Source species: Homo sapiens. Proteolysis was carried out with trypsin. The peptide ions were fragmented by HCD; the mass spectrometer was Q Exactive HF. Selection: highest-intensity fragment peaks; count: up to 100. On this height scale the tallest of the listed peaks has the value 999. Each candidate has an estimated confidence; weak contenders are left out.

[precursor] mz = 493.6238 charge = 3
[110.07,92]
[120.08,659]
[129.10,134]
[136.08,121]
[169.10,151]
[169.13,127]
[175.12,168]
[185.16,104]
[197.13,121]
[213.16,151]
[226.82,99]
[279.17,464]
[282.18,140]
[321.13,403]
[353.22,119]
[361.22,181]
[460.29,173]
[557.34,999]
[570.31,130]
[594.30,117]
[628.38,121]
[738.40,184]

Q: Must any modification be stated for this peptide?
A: None.

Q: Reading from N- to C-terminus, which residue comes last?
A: Arginine, symbol R.

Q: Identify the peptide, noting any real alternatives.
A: VLELDPALAPVVSR
Conf.: 0.99

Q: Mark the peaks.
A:
557.34: y5+
279.17: y5++
738.40: b7+
361.22: y3+
460.29: y4+
175.12: y1+
169.10: internal PA
213.16: b2+
282.18: internal PAL
570.31: b5+
169.13: internal PV-CO
628.38: y6+
197.13: internal PV
353.22: internal PALA
185.16: a2+